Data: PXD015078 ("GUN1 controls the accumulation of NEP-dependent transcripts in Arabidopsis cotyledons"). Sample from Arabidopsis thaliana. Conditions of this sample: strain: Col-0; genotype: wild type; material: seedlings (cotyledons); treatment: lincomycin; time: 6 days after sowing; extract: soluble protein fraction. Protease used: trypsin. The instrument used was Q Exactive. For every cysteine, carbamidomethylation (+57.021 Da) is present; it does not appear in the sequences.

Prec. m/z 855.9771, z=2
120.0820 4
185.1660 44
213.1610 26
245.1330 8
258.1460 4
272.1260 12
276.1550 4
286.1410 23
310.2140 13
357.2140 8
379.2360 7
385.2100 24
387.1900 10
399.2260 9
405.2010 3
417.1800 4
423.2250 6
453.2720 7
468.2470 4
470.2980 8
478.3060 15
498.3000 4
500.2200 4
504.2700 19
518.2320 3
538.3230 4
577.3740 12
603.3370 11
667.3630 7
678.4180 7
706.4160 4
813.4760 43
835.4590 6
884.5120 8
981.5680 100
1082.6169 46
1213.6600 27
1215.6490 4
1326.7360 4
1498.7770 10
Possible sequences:
* LVGDLMTPAPLVVEEK: very strong, 99%
Chemical formula: C77H131N17O24S | Calculated mass: 1709.9274 Da | Precursor error: +7.2 ppm | Cleavages seen: 11 of 15 | Neutral mass: 1709.940 Da | Order not shown by the fragments: L1-V2, G3-D4, P10-L11, E15-K16
Peaks accounted for:
120.0820 4 unknown
185.1660 44 a2
213.1610 26 b2
245.1330 8 int(LM)
258.1460 4 y2-H2O
272.1260 12 int(VGD)
276.1550 4 y2
286.1410 23 int(GDL)
310.2140 13 int(PLV)
357.2140 8 a4
379.2360 7 int(PAPL)
385.2100 24 b4
387.1900 10 y3-H2O
399.2260 9 unknown
405.2010 3 y3
417.1800 4 int(GDLM)
423.2250 6 unknown
453.2720 7 unknown
468.2470 4 unknown
470.2980 8 a5
478.3060 15 int(PAPLV)
498.3000 4 b5
500.2200 4 unknown
504.2700 19 y4
518.2320 3 unknown
538.3230 4 int(PLVVE)
577.3740 12 int(PAPLVV)
603.3370 11 y5
667.3630 7 unknown
678.4180 7 unknown
706.4160 4 unknown
813.4760 43 y7
835.4590 6 unknown
884.5120 8 y8
981.5680 100 y9
1082.6169 46 y10
1213.6600 27 y11
1215.6490 4 unknown
1326.7360 4 y12
1498.7770 10 y14